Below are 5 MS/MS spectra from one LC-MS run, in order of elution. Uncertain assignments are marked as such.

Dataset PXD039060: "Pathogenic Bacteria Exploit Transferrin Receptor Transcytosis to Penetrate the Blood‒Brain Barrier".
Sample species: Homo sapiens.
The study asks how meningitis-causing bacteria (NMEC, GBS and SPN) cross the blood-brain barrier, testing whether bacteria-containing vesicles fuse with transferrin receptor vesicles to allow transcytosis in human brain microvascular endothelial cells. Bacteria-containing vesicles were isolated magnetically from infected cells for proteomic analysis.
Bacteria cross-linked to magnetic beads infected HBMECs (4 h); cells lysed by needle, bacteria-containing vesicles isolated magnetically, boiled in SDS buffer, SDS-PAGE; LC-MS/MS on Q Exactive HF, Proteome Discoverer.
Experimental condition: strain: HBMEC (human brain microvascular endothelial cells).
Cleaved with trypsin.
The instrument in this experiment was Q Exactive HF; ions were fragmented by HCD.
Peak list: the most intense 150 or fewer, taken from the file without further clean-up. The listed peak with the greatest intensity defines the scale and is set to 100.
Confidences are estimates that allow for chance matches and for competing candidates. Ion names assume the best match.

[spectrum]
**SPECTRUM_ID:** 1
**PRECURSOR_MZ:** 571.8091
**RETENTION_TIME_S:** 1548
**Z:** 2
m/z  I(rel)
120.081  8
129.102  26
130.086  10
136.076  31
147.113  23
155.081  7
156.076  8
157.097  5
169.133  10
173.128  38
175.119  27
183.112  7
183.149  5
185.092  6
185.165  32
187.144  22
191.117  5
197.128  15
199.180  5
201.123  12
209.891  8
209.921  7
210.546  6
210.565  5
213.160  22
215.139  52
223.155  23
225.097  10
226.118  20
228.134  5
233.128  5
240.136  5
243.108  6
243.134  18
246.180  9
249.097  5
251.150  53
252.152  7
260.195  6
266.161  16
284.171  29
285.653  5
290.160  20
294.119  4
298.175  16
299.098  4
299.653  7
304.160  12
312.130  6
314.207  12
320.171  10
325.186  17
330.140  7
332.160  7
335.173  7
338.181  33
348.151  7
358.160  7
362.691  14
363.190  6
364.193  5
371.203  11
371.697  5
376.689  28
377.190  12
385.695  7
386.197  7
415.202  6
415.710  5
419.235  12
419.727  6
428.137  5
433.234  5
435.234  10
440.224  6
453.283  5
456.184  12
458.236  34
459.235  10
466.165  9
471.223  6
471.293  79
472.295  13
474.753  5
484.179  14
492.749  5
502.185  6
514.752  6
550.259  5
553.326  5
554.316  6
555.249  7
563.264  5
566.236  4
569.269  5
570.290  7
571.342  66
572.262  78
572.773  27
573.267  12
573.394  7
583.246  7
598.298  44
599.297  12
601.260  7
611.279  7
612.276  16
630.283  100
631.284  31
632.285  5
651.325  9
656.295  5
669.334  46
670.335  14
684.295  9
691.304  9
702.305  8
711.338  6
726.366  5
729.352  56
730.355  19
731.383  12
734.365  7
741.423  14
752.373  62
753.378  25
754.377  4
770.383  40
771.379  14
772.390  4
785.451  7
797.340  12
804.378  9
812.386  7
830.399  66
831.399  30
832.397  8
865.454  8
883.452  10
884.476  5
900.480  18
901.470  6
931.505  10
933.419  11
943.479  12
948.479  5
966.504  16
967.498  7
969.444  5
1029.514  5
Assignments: y1 +K = 147.113 | y2 +V = 246.180 | y4 +PQ = 471.293 | y7 +NSI = 785.451 | y8 +D = 900.480 | y9 +E = 1029.514 | b2 +LE = 243.134 | b3 +D = 358.160 | y1-H2O = 129.102 | y1-NH3 = 130.086 | y4-H2O = 453.283 | y8-NH3 = 883.452 | a2 = 215.139 | y4 iso1 = 472.295
Peptide call: LEDNSIPQVK (70%)

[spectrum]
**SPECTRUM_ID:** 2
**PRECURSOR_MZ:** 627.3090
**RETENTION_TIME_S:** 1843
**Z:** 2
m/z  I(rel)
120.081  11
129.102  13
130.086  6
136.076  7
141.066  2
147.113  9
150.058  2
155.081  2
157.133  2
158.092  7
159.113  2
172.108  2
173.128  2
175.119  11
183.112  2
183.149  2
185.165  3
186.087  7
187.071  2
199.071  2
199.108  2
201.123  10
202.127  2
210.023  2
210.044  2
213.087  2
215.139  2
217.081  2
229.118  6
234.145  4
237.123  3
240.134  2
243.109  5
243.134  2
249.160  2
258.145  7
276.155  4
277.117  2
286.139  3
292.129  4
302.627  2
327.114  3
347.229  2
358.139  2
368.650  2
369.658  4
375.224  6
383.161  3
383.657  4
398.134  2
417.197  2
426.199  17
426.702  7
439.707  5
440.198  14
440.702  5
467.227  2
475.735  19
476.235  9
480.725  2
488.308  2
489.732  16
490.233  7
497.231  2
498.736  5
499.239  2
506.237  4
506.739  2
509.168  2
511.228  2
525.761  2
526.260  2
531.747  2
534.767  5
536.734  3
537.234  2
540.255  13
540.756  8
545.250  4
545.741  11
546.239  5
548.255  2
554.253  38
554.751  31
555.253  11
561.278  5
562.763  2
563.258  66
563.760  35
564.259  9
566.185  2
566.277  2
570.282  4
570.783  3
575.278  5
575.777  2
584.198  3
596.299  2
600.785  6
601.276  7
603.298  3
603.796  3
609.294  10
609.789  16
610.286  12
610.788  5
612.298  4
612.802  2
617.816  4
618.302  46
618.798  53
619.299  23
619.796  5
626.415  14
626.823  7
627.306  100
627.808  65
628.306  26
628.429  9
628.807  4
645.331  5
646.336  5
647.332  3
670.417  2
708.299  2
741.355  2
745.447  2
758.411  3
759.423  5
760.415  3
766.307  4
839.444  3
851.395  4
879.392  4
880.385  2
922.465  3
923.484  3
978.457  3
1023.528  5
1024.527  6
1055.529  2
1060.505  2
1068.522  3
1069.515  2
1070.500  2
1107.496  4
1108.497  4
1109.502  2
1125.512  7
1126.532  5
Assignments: y1 +K = 147.113 | y2 +E = 276.155 | y3 +V = 375.224 | y4 +I = 488.308 | y7 +GSL = 745.447 | y10 +GVE(ca) = 1068.522 | y10^2 = 534.767 | y11^2 +A = 570.282 | b2 +NA = 186.087 | b3 +G = 243.109 | b5 +VE(ca) = 509.168 | b6 +G = 566.185 | b8 +SL = 766.307 | b9 +I = 879.392 | b10 +V = 978.457 | b11 +E = 1107.496 | y1-H2O = 129.102 | y1-NH3 = 130.086 | y2-H2O = 258.145 | y6-H2O = 670.417 | y10-H2O^2 = 525.761 | y11-H2O^2 = 561.278 | a2 = 158.092 | a9 = 851.395 | precursor-H2O^2 = 618.302 | precursor-NH3^2 = 618.798 | precursor^2 = 627.306 | y10-H2O^2 iso1 = 526.260 | y11^2 iso1 = 570.783 | precursor-NH3^2 iso1 = 619.299 | precursor-NH3^2 iso2 = 619.796 | precursor^2 iso1 = 627.808 | precursor^2 iso2 = 628.306 | precursor^2 iso3 = 628.807 | b11 iso1 = 1108.497 | b11 iso2 = 1109.502
Peptide call: NAGVEGSLIVEK with a calcium ion in place of two protons (+37.947 Da) (unlocalised) (90%)

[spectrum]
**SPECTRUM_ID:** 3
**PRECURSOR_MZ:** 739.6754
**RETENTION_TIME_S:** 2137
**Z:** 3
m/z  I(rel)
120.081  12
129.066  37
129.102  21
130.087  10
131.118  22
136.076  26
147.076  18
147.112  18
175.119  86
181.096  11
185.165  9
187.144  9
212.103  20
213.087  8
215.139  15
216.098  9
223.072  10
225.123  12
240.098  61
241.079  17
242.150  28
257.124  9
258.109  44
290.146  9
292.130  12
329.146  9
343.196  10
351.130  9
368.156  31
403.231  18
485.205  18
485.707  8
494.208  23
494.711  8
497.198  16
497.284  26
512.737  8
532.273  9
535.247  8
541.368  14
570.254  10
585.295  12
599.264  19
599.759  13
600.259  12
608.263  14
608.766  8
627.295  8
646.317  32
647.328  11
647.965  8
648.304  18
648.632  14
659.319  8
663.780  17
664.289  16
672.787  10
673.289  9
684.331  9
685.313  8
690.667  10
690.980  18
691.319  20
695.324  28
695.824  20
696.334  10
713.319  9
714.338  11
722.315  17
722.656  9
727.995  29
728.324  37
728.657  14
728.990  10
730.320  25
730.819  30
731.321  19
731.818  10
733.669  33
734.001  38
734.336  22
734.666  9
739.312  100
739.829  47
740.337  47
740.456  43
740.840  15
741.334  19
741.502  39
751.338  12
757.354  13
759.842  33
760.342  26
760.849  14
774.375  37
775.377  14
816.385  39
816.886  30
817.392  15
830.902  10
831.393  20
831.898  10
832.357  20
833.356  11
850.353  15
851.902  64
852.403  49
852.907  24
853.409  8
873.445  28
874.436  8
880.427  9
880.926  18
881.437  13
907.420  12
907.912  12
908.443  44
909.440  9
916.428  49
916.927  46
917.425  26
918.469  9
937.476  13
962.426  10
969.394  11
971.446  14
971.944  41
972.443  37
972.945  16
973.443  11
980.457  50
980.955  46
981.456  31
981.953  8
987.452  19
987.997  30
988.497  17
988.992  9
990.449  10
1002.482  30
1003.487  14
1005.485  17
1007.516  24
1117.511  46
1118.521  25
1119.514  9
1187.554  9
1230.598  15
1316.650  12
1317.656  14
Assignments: y1 +R = 175.119 | y2 +D = 290.146 | y3 +I = 403.231 | y4 +E = 532.273 | y5 +N = 646.317 | y6 +Q = 774.375 | y7 +V = 873.445 | y8 +E = 1002.482 | y9 +D = 1117.511 | y10 +I = 1230.598 | y11^2 +H = 684.331 | y12^2 +E(na) = 759.842 | y13^2 +I = 816.385 | y14^2 +A = 851.902 | y15^2 +E = 916.428 | y16^2 +Q = 980.457 | b2 +EQ = 258.109 | b7 = 850.353 | b8^2 +H = 494.208 | b10^2 +ID = 608.263 | b11^2 +E = 672.787 | b12^2 +V = 722.315 | y6-NH3 = 757.354 | y12-NH3^2 = 751.338 | y15-H2O^2 = 907.420 | y16-H2O^2 = 971.446 | y16-NH3^2 = 971.944 | b2-H2O = 240.098 | b2-NH3 = 241.079 | b3-H2O = 368.156 | b4-H2O = 497.198 | b8-H2O = 969.394 | b8-H2O^2 = 485.205 | b10-H2O^2 = 599.264 | b11-H2O^2 = 663.780 | b12-H2O^2 = 713.319 | precursor-H2O^3 = 733.669 | QQ internal = 257.124 | QEA internal = 329.146 | b8-H2O^2 iso1 = 485.707 | b8^2 iso1 = 494.711 | b10^2 iso1 = 608.766 | b11^2 iso1 = 673.289 | precursor-H2O^3 iso1 = 734.001 | precursor-H2O^3 iso2 = 734.336 | precursor-H2O^3 iso3 = 734.666 | y12^2 iso1 = 760.342 | y12^2 iso2 = 760.849 | y6 iso1 = 775.377 | y13^2 iso1 = 816.886 | y13^2 iso2 = 817.392 | y14^2 iso1 = 852.403 | y14^2 iso2 = 852.907 | y14^2 iso3 = 853.409 | y15^2 iso1 = 916.927 | y15^2 iso2 = 917.425 | y16-NH3^2 iso1 = 972.443 | y16-NH3^2 iso2 = 972.945 | y16-NH3^2 iso3 = 973.443 | y16^2 iso1 = 980.955 | y16^2 iso2 = 981.456 | y16^2 iso3 = 981.953 | y8 iso1 = 1003.487 | y9 iso1 = 1118.521
Peptide call: EQQEAIEHIDEVQNEIDR with a sodium ion in place of a proton (+21.982 Da) (unlocalised) (90%)

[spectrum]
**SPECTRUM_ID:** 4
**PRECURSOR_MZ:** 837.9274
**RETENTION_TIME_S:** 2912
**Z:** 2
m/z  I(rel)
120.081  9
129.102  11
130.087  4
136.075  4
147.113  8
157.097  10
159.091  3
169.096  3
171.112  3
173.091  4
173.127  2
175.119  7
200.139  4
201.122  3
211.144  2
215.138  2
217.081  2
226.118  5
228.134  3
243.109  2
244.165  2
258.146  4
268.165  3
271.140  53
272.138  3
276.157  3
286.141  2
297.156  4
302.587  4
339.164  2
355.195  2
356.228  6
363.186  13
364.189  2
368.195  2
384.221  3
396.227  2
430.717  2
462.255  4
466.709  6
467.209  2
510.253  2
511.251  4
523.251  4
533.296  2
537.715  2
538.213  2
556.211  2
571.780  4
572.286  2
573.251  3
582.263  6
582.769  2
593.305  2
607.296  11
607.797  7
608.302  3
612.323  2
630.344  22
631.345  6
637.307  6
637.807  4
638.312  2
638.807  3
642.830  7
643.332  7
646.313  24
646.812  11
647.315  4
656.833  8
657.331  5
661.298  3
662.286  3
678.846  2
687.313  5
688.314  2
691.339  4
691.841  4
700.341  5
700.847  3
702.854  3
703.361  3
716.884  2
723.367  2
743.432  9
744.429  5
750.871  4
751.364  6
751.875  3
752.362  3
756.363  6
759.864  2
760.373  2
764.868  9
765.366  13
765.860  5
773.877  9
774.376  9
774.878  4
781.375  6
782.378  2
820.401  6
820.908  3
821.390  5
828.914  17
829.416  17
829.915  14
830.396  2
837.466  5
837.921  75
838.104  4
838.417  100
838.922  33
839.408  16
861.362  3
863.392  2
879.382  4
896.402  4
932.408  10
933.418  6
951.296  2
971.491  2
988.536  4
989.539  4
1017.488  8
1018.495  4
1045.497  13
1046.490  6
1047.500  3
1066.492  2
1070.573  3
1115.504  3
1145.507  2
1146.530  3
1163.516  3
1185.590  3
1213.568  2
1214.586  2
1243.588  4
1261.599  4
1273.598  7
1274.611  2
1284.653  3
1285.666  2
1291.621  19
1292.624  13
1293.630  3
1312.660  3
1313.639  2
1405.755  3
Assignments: y1 +K = 147.113 | y2 +E = 276.157 | y3 +S = 363.186 | y4 +V = 462.255 | y5 +A = 533.296 | y6 +P = 630.344 | y7 +L = 743.432 | y8 +D(ca) = 896.402 | y10 +AV = 1066.492 | y13 +PGA = 1291.621 | y13^2 = 646.313 | y14^2 +L = 702.854 | b2 +GV = 157.097 | b3 +N = 271.140 | b4 +L = 384.221 | b10 = 932.408 | b11 +L = 1045.497 | b14 +PAV = 1312.660 | y1-NH3 = 130.087 | y2-H2O = 258.146 | y8-NH3 = 879.382 | y13-H2O = 1273.598 | y13-H2O^2 = 637.307 | y15-H2O^2 = 750.871 | y15-NH3^2 = 751.364 | a2 = 129.102 | a4 = 356.228 | a14 = 1284.653 | precursor-H2O^2 = 828.914 | precursor^2 = 837.921 | PA internal = 169.096 | AV internal = 171.112 | NL-CO internal = 200.139 | LP internal = 211.144 | SE internal = 217.081 | PGA internal = 226.118 | NL internal = 228.134 | LPG internal = 268.165 | PGAA internal = 297.156 | PAVS internal = 355.195 | y3 iso1 = 364.189 | y6 iso1 = 631.345 | y13-H2O^2 iso1 = 637.807 | y13-H2O^2 iso2 = 638.312 | y13^2 iso1 = 646.812 | y13^2 iso2 = 647.315 | y14^2 iso1 = 703.361 | y7 iso1 = 744.429 | precursor-H2O^2 iso1 = 829.416 | precursor-H2O^2 iso2 = 829.915 | precursor^2 iso1 = 838.417 | precursor^2 iso2 = 838.922 | b10 iso1 = 933.418 | y13-H2O iso1 = 1274.611 | a14 iso1 = 1285.666 | y13 iso1 = 1292.624 | y13 iso2 = 1293.630
Peptide call: GVNLPGAAVDLPAVSEK and a calcium ion in place of two protons (+37.947 Da), position not fixed by the fragments (90%)

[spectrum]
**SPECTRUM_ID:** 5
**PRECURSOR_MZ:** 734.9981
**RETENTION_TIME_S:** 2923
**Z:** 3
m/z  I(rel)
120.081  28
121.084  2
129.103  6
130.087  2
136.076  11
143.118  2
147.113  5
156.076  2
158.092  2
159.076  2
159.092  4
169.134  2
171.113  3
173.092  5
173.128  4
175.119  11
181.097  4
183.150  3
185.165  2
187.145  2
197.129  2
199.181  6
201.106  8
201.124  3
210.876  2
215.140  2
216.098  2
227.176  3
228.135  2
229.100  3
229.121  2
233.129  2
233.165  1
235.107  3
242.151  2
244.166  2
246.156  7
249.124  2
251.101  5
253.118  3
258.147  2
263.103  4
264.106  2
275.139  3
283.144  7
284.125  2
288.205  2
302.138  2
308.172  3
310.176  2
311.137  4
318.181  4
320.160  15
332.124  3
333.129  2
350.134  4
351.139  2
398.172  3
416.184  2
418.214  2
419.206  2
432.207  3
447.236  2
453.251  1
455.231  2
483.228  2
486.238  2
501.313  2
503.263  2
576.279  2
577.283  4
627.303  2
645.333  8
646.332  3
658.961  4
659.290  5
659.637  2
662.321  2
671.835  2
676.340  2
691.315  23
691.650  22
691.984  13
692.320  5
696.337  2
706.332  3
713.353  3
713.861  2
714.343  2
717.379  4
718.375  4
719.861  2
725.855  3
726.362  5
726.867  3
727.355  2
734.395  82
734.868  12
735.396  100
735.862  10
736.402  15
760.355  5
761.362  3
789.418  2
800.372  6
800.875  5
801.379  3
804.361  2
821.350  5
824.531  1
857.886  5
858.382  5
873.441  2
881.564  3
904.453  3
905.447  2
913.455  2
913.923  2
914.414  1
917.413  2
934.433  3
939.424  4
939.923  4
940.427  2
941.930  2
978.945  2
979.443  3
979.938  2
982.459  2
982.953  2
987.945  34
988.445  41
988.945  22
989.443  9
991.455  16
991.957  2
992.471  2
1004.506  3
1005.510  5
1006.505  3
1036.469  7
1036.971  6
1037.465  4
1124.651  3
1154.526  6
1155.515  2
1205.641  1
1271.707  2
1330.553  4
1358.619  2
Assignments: y1 +R = 175.119 | y2 +A = 246.156 | y4 +QE = 503.263 | y6 +AA = 645.333 | y7 +D = 760.355 | y8 +I = 873.441 | y14^2 = 800.372 | y15^2 +D = 857.886 | y16^2 +Y = 939.424 | y17^2 +P = 987.945 | y17^3 = 658.961 | y18^2 +P = 1036.469 | y18^3 = 691.315 | b2 +MP = 229.100 | b11 = 1330.553 | y1-NH3 = 158.092 | y4-NH3 = 486.238 | y17-H2O^2 = 978.945 | y17-NH3^2 = 979.443 | a2 = 201.106 | Imm-F = 120.081 | Imm-Y = 136.076 | Imm-F iso1 = 121.084 | y6 iso1 = 646.332 | y17^3 iso1 = 659.290 | y18^3 iso1 = 691.650 | y18^3 iso2 = 691.984 | y18^3 iso3 = 692.320 | y7 iso1 = 761.362 | y14^2 iso1 = 800.875 | y14^2 iso2 = 801.379 | y15^2 iso1 = 858.382 | y16^2 iso1 = 939.923 | y16^2 iso2 = 940.427 | y17-NH3^2 iso1 = 979.938 | y17^2 iso1 = 988.445 | y17^2 iso2 = 988.945 | y17^2 iso3 = 989.443 | y18^2 iso1 = 1036.971 | y18^2 iso2 = 1037.465
Peptide call: MPPYDEQTQAFIDAAQEAR with a sodium ion in place of a proton (+21.982 Da); the site is not settled (90%)